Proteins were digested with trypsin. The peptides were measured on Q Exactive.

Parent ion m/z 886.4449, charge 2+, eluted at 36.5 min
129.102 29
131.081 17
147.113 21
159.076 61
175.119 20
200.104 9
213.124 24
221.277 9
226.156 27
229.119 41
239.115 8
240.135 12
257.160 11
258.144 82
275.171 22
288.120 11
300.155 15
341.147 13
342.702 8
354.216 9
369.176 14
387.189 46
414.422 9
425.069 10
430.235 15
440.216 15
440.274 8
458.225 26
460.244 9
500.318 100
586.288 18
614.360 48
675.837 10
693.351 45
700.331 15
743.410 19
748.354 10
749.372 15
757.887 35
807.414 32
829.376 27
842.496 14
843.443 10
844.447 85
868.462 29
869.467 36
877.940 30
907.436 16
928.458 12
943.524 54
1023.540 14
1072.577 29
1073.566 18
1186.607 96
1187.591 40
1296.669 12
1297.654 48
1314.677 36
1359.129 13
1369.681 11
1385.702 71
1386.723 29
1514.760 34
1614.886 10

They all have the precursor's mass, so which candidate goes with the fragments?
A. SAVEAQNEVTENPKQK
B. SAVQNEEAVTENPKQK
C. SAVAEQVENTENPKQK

A; SAVEAQNEVTENPKQK.

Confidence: 0.99
Peaks accounted for: {"y1-H2O+": 129.102, "a2+": 131.081, "y1+": 147.113, "b2+": 159.076, "internal AQ": 200.104, "internal PK": 226.156, "internal VE": 229.119, "b3-H2O+": 240.135, "y2-H2O+": 257.160, "b3+": 258.144, "y2+": 275.171, "internal AVE": 300.155, "internal ENP": 341.147, "internal PKQ": 354.216, "b4-H2O+": 369.176, "b4+": 387.189, "b5-H2O+": 440.216, "b5+": 458.225, "y4+": 500.318, "b6+": 586.288, "y5+": 614.360, "y12++": 693.351, "b7+": 700.331, "y6+": 743.410, "b14++": 749.372, "y13++": 757.887, "y14++": 807.414, "b8+": 829.376, "y7+": 844.447, "prec-NH3++": 877.940, "y8+": 943.524, "y9+": 1072.577, "y10+": 1186.607, "y11-H2O+": 1296.669, "y11-NH3+": 1297.654, "y11+": 1314.677, "y12+": 1385.702, "y13+": 1514.760}